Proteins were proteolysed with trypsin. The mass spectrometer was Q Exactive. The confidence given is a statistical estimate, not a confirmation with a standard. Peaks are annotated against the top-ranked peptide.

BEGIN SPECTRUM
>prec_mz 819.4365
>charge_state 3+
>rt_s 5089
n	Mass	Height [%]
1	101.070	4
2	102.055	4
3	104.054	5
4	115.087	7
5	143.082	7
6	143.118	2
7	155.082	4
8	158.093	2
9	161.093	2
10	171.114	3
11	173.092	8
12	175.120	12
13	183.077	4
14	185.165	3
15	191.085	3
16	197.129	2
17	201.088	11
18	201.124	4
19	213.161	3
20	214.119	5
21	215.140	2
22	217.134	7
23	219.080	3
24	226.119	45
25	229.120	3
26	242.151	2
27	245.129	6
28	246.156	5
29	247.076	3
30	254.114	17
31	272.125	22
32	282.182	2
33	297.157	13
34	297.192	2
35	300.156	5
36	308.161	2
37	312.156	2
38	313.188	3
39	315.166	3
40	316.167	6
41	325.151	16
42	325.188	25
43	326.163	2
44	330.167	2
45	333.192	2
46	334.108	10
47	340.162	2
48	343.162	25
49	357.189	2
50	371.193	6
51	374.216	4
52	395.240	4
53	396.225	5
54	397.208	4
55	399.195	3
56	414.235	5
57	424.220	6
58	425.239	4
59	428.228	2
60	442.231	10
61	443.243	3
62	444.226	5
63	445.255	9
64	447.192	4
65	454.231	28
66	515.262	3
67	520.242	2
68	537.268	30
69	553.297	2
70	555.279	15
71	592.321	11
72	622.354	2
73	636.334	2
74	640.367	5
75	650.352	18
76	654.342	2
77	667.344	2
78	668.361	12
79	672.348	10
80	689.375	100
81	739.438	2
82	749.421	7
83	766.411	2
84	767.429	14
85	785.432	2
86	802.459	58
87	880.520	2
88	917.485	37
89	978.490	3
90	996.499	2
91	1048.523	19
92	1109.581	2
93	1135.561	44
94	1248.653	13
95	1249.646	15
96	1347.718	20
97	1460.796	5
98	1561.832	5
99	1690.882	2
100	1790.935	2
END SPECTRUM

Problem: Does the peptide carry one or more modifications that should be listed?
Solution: No, nothing to report.

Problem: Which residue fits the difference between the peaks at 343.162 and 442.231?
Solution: With a residue mass of 99.068, valine (V) matches the gap of 99.069.

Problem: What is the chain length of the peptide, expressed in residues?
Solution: The peptide is 23 residues long.

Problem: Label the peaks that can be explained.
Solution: 101.070: Imm-Q; 102.055: a1; 104.054: Imm-M; 115.087: internal AA-CO; 143.082: internal AA; 143.118: internal AV-CO; 158.093: y1-NH3; 171.114: internal AV; 173.092: a2; 175.120: y1; 183.077: b2-H2O; 185.165: internal IV-CO; 191.085: internal SM-CO; 197.129: internal VP; 201.088: b2; 201.124: internal LS; 213.161: internal IV; 214.119: internal AAA; 215.140: internal TI; 217.134: internal PF-CO; 219.080: internal SM; 226.119: internal PQ; 229.120: internal VE; 242.151: internal AAV; 245.129: internal PF; 246.156: y2; 247.076: internal MD; 254.114: b3-H2O; 272.125: b3; 312.156: internal VET-H2O; 313.188: internal AAAV; 315.166: a4; 316.167: internal PFA; 325.151: b4-H2O; 325.188: internal VPQ; 330.167: internal VET; 334.108: internal SMD; 343.162: b4; 357.189: y3-NH3; 374.216: y3; 396.225: internal AVPQ; 414.235: a5; 424.220: b5-H2O; 428.228: y4-NH3; 442.231: b5; 444.226: internal PFAQ; 445.255: y4; 447.192: internal LSMD; 454.231: internal PQVE; 515.262: internal PFAQA; 555.279: internal PQVET; 592.321: y5; 667.344: b7; 668.361: internal PQVETI; 672.348: y6-NH3; 689.375: y6; 766.411: b8; 785.432: y7-NH3; 802.459: y7; 917.485: y8; 978.490: b10-H2O; 996.499: b10; 1048.523: y9; 1109.581: b11; 1135.561: y10; 1248.653: y11; 1249.646: y11 isotope; 1347.718: y12; 1460.796: y13; 1561.832: y14; 1690.882: y15

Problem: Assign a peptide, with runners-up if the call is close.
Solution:
  EAAAVPQVETIVLSMDLPFAQAR, confident

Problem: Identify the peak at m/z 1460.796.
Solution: The identity of the m/z 1460.796 peak is y13: the last 13 residues (IVLSMDLPFAQAR), charge 1+.

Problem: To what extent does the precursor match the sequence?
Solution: The deviation from the calculated m/z of 819.4333 is +3.9 ppm.

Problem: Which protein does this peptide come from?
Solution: Thiol peroxidase (FUT82_11250, A0AAE6IV94, Treponema phagedenis), residues 68 to 90 (other genes whose proteins hold it: 1).

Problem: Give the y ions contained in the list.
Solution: y1, y2, y3, y4, y5, y6, y7, y8, y9, y10, y11, y12, y13, y14 and y15.